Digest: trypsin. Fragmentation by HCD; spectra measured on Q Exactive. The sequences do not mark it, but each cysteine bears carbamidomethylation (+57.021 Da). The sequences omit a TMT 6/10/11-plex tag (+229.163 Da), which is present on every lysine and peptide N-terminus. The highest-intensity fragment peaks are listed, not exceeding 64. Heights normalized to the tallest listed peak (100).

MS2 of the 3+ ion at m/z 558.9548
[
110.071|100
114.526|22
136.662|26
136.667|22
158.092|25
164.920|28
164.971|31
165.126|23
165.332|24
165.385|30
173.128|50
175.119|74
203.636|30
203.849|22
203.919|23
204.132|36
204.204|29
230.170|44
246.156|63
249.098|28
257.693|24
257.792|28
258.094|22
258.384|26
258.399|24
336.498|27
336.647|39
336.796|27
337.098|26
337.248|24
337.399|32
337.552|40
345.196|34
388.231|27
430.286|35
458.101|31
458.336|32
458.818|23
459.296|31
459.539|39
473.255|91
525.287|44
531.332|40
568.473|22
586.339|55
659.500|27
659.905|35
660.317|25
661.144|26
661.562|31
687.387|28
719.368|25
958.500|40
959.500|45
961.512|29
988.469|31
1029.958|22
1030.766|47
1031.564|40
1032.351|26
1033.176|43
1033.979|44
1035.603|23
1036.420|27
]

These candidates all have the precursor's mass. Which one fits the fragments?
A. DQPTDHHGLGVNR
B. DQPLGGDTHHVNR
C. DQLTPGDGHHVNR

Best fit: C

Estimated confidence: 99%
Assignments:
- 110.071: imm(H)
- 473.255: b2+
- 175.119: y1+
- 586.339: b3+
- 230.170: tag ion
- 525.287: y4+
- 345.196: b1+
- 988.469: y9+
- 687.387: b4+
- 388.231: y3+
- 158.092: y1-NH3+
- 719.368: y6+